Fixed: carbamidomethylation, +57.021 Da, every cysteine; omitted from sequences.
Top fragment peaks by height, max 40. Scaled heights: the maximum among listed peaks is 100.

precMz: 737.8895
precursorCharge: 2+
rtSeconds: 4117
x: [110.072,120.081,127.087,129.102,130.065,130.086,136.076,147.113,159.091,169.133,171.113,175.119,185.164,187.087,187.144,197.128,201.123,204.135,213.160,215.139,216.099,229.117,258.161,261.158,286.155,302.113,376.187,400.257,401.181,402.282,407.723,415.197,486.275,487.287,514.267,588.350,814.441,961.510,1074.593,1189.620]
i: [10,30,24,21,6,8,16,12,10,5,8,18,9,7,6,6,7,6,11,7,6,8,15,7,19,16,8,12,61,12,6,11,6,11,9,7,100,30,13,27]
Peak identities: y7+ = 814.441, b3+ = 401.181, y8+ = 961.510, immonium F = 120.081, y10+ = 1189.620, b2+ = 286.155, y1+ = 175.119, int. WD = 302.113, a2+ = 258.161, y9+ = 1074.593, y3+ = 402.282, int. WDL = 415.197, immonium W = 159.091, b4+ = 514.267, int. DLF = 376.187, int. DL = 229.117, int. DL-CO = 201.123, y5+ = 588.350, int. LF = 261.158, y7++ = 407.723
Match: VWDLFPEADKVR (confidence 99%)
Elemental formula: C69H103N17O19
Monoisotopic mass: 1473.7616 Da
Matched intensity: 68%
Backbone bonds with an ion: 7 of 11
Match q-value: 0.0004
Measured neutral mass: 1473.764 Da

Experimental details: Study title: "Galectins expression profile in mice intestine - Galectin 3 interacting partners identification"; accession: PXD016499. Sample origin: Mus musculus. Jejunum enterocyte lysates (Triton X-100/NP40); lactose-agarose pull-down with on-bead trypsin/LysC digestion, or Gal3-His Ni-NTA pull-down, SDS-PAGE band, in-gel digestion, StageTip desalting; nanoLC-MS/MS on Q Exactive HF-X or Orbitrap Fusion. Sample details: strain: C57BL/6; material: jejunum enterocytes. The protein sample was treated with trypsin for digestion. Frag. method: HCD.